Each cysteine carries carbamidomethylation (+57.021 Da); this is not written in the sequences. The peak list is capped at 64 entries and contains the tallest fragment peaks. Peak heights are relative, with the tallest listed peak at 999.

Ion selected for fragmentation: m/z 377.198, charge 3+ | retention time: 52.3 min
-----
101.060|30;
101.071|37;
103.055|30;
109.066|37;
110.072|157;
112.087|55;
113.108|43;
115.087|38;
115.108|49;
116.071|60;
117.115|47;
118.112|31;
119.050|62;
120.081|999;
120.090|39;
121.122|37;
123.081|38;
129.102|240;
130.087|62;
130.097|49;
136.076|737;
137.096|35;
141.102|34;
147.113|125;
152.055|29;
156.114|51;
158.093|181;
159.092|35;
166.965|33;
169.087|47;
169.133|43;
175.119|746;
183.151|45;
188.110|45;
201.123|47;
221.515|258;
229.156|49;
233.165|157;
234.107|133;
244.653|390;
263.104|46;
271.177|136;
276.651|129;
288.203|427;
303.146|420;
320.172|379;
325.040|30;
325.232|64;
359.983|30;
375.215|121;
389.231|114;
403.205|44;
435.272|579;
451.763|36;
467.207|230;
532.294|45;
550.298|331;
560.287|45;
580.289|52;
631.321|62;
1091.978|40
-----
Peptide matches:
1) YRM(+15.99)IDFLR | firm
Elemental formula: C51H80N14O13S
Theoretical neutral mass: 1128.5750 Da
Intensity explained: 63%
Backbone bonds with an ion: 6 of 7
From protein: Large ribosomal subunit protein uL2m (MRPL2, Q5T653)
Taxon: Homo sapiens
Observed mass: 1128.572 Da
Annotation:
ion	m/z
immonium R-NH3	112.087
immonium F	120.081
immonium Y	136.076
y1-NH3	158.093
y1	175.119
b3²⁺	234.107
int. DF	263.104
y2-NH3	271.177
y2	288.203
b2-NH3	303.146
b2	320.172
y3	435.272
b3	467.207
y4	550.298
b4	580.289
b5-CH4SO	631.321

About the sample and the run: Sampled organism(s): Homo sapiens. Experimental condition: material: colon tissue; method: LC-MS/MS, Q Exactive HF. Proteolysis: trypsin. The fragmentation method was HCD.